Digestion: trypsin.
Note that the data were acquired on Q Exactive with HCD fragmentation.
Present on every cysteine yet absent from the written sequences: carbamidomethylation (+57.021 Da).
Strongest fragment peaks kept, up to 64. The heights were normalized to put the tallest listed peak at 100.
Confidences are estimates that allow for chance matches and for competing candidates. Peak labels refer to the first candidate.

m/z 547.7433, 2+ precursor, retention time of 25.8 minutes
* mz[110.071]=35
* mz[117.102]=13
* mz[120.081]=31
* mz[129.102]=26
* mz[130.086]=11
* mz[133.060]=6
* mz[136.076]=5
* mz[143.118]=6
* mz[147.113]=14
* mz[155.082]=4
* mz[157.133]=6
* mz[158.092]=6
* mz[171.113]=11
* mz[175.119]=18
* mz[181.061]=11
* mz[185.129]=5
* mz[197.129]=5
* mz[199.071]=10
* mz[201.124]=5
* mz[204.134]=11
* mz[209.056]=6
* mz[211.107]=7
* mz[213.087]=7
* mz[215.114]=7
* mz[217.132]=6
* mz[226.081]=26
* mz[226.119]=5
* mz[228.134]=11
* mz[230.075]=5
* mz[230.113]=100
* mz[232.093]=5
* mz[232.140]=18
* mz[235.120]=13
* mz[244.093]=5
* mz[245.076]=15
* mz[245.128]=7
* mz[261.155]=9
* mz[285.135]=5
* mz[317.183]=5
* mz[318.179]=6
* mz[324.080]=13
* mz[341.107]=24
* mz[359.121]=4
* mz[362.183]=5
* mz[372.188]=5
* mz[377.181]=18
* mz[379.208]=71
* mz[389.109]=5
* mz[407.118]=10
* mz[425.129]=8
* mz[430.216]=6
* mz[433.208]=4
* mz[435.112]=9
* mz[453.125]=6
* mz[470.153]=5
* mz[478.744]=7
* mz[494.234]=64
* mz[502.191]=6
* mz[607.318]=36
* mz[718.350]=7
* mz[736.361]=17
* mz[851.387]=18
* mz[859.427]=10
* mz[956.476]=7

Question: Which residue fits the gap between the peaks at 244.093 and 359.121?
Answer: Spacing 115.028 -> aspartate (D), residue mass 115.027.

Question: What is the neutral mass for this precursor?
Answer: In daltons, 1093.472, from (m/z − 1.00728) × 2.

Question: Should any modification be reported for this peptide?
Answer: None.

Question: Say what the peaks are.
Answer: 175.119 -> y1 +R, 232.140 -> y2 +G, 379.208 -> y3 +F, 494.234 -> y4 +D, 607.318 -> y5 +I, 736.361 -> y6 +E, 851.387 -> y7 +D, 244.093 -> b2 +EN, 359.121 -> b3 +D, 158.092 -> y1-NH3, 215.114 -> y2-NH3, 362.183 -> y3-NH3, 718.350 -> y6-H2O, 226.081 -> b2-H2O, 341.107 -> b3-H2O, 470.153 -> b4-H2O, 230.075 -> int. ND, 245.076 -> int. DE, 433.208 -> int. IDFG, 120.081 -> F immonium

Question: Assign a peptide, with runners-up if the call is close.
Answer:
* ENDEIDFGR (almost certain, 99%)